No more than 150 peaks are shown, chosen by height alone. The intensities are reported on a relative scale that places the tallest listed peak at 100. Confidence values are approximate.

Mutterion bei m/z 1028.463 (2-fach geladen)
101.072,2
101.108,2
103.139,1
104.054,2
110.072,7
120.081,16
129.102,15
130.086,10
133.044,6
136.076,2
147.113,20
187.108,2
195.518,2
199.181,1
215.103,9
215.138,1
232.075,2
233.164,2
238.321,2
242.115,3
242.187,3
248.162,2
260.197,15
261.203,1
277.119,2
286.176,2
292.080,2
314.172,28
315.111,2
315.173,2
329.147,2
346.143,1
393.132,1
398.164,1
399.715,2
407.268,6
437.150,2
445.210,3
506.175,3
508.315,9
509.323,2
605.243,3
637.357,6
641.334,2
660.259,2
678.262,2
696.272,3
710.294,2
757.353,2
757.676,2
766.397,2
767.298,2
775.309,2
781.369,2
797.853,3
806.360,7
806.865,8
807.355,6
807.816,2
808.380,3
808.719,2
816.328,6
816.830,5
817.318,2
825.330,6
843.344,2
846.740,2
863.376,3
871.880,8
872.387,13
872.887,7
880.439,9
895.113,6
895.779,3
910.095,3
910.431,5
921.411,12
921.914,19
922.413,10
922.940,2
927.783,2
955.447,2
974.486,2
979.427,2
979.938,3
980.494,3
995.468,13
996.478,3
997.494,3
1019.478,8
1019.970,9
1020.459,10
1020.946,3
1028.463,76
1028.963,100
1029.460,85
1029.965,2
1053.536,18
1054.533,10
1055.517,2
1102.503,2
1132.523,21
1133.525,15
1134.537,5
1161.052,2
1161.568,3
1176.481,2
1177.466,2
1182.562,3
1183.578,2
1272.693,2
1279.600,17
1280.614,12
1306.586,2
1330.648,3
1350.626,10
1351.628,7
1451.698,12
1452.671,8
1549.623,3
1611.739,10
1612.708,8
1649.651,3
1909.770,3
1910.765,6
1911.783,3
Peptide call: VDVMC[+57.0215]TAFHDNEETFLK
How sure: 0.99
Mods: carbamidomethylation on C5
Formula: C89H134N22O30S2
Theoretical neutral mass: 2054.9078 Da
Share of listed intensity explained: 76%
Backbone bonds with an ion: 15 of 16
Protein's organism: Homo sapiens
Precursor neutral mass: 2054.911 Da
Residues whose order the peaks leave open: V1-D2
Interpreted peaks:
147.113: y_1
260.197: y_2
407.268: y_3
508.315: y_4
637.357: y_5
766.397: y_6
880.439: y_7
995.468: y_8
1132.523: y_9
1279.600: y_10
1350.626: y_11
1451.698: y_12
1611.739: y_13
806.360: y_13^2+
871.880: y_14^2+
921.411: y_15^2+
215.103: b_2
314.172: b_3
445.210: b_4
605.243: b_5
1176.481: b_10
710.294: b_12^2+
1649.651: b_14
825.330: b_14^2+
129.102: y_1-18
130.086: y_1-17
242.187: y_2-18
797.853: y_13-17^2+
863.376: y_14-17^2+
816.328: b_14-18^2+
187.108: a_2
286.176: a_3
1028.463: precursor^2+
292.080: internal MC[+57.0215]
346.143: internal DVM
506.175: internal DVMC[+57.0215]
101.108: K immonium
104.054: M immonium
110.072: H immonium
120.081: F immonium
133.044: C(cam) immonium
261.203: y_2 isotope
315.173: b_3 isotope
509.323: y_4 isotope
806.865: y_13^2+ isotope
816.830: b_14-18^2+ isotope
872.387: y_14^2+ isotope
872.887: y_14^2+ 2nd isotope
921.914: y_15^2+ isotope
922.413: y_15^2+ 2nd isotope
996.478: y_8 isotope
1028.963: precursor^2+ isotope
1029.460: precursor^2+ 2nd isotope
1029.965: precursor^2+ 3rd isotope
1133.525: y_9 isotope
1134.537: y_9 2nd isotope
1280.614: y_10 isotope
1351.628: y_11 isotope

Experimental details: The sample under study is from Homo sapiens. Sample conditions: method: Q Exactive, LC-MS/MS. Acquired with HCD fragmentation.